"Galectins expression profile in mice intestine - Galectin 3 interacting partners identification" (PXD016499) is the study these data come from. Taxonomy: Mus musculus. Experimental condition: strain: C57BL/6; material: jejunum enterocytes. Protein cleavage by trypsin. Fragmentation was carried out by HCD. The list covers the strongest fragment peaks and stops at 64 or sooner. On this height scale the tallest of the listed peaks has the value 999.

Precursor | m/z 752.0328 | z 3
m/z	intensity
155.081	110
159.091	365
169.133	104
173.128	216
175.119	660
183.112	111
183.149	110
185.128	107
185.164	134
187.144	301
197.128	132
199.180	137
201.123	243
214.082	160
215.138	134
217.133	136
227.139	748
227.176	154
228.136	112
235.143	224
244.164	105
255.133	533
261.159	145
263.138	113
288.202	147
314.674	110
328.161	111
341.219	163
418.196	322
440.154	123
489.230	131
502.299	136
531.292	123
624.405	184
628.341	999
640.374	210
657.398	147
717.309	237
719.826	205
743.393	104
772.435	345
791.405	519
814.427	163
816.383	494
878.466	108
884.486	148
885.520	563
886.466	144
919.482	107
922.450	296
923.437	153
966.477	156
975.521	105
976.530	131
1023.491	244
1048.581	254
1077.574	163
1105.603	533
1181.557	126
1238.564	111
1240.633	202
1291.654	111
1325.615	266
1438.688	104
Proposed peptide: (+26.02)-DLYANNVLSGGTTMYPGIADR
Assignment confidence: 0.85
Competing matches: anything else (confidence 0.15)
Precursor error: +1.3 ppm
Backbone bonds with an ion: 14 of 20
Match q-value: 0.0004
Observed mass: 2253.077 Da
Residues the ladder does not order: D1-L2, G11-T12, G17-D20
Fragment assignments: 628.34 = y6+, 227.14 = a2+, 175.12 = y1+, 255.13 = b2+, 791.41 = y7+, 816.38 = b7+, 418.20 = b3+, 922.45 = y8+, 1325.62 = y13+, 1023.49 = y9+, 201.12 = internal-LS, 717.31 = b6+, 173.13 = internal-LS-CO, 489.23 = b4+, 1181.56 = y11+, 531.29 = y5+, 328.16 = internal-NNV, 183.11 = internal-LS-H2O, 1238.56 = y12+, 155.08 = internal-PG, 314.67 = y6++, 185.13 = internal-IA, 1438.69 = y14+